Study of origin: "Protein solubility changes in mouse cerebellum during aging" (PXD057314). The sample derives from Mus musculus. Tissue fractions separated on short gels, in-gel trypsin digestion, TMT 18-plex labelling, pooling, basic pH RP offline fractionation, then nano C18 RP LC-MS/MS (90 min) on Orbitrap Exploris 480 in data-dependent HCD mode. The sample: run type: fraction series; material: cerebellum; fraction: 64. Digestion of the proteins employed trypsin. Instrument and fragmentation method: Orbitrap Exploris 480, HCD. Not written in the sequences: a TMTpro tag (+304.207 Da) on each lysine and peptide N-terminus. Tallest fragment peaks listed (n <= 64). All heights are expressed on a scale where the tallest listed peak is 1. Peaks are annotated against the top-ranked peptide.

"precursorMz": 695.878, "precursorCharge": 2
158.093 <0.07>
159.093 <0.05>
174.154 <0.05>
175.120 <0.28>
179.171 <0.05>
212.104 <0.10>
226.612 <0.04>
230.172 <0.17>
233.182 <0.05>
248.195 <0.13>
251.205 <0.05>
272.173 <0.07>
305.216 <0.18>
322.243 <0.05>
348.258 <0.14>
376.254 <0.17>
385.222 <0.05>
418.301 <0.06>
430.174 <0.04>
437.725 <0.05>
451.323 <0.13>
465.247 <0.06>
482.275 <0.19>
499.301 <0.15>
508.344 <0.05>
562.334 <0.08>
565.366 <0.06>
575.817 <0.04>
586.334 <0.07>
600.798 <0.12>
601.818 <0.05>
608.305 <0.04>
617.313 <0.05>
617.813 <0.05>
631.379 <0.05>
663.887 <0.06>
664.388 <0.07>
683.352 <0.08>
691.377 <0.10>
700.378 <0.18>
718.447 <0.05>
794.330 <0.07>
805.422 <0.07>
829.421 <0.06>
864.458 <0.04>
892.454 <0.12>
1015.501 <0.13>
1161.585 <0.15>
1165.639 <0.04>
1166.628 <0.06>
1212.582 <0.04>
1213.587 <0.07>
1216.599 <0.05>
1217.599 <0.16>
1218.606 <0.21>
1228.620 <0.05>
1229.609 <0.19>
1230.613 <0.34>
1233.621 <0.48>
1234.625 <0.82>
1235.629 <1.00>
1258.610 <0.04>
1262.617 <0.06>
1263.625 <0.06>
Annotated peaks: 158.093 y1-NH3, 159.093 immonium W, 175.120 y1, 305.216 cleaved tag, 348.258 a1, 376.254 b1, 385.222 y3-NH3, 430.174 int(WEN), 482.275 y4-NH3, 499.301 y4, 562.334 b2, 586.334 y5, 683.352 y6-NH3, 691.377 b3, 700.378 y6, 805.422 b4, 829.421 y7, 864.458 a5, 892.454 b5, 1015.501 y8
Top candidate: AWENSPNLR (prob. 0.99)
Modifications: only the fixed ones
Calculated mass: 1389.7326 Da
Intensity explained: 28%
Backbone bonds with an ion: 6 of 8
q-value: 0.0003
Protein's organism: Mus musculus
Precursor neutral mass: 1389.741 Da